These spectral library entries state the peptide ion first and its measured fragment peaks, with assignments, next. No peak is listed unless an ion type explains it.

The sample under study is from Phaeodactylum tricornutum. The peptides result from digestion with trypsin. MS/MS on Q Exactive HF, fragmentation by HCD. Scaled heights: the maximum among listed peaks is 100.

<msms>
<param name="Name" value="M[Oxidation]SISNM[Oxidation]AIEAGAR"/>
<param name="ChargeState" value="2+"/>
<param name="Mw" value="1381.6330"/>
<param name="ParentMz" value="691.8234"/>
<peak_mz>971.494 235.075 348.159 503.259 374.215 175.119 687.381 884.461 616.344 1035.490 207.080 770.414 171.076 284.161 330.148 948.453 320.163 303.177 158.092 102.055</peak_mz>
<y>100 50 49 46 45 42 41 35 32 30 29 25 20 19 10 8 8 7 6 6</y>
<ann>"y(10)-CH4SO" "b(2)" "b(3)" "y(5)" "y(4)" "y(1)" "y(7)" "y(9)-CH4SO" "y(6)" "y(10)" "a(2)" "y(8)-CH4SO" "b(2)-CH4SO" "b(3)-CH4SO" "b(3)-H2O" "y(9)" "a(3)" "y(3)" "y(1)-NH3" "imm E"</ann>
</msms>
Estimated confidence: almost certain, 99%

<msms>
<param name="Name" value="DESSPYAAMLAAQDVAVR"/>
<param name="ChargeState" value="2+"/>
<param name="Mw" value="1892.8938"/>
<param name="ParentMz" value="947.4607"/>
<peak_mz>175.119 1073.563 829.449 1144.607 217.082 444.293 942.528 758.418 245.077 136.076 1215.652 314.099 403.196 332.160</peak_mz>
<y>100 66 63 54 34 33 33 32 28 27 25 19 19 17</y>
<ann>"y(1)" "y(10)" "y(8)" "y(11)" "a(2)" "y(4)" "y(9)" "y(7)" "b(2)" "imm Y" "y(12)" "b(3)-H2O" "internal PYAA" "internal PYA"</ann>
</msms>
Estimated confidence: highly likely, 90%

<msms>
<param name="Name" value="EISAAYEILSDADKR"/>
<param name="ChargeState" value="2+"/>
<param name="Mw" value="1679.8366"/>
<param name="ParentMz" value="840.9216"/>
<peak_mz>303.214 215.139 173.128 1209.614 804.420 175.119 1046.550 917.507 201.123 691.337 312.155 383.193 243.134 136.076 1280.645 230.113 489.278 1438.711 159.076 293.112 454.231 183.113 158.092 330.166 102.055 1351.687 617.289 225.123 472.243 364.149</peak_mz>
<y>100 62 50 46 46 45 38 38 38 32 29 28 25 25 25 21 21 17 15 15 13 11 10 10 9 9 9 9 8 8</y>
<ann>"y(2)" "a(2)" "internal IS-CO" "y(10)" "y(7)" "y(1)" "y(9)" "y(8)" "internal IS" "y(6)" "b(3)-H2O" "b(4)-H2O" "b(2)" "imm Y" "y(11)" "internal SAA" "y(4)" "y(13)" "internal SA" "internal YE" "b(5)-H2O" "internal IS-H2O" "y(1)-NH3" "b(3)" "a(1)" "y(12)" "b(6)-H2O" "b(2)-H2O" "b(5)" "internal AYE"</ann>
</msms>
Estimated confidence: almost certain, 99%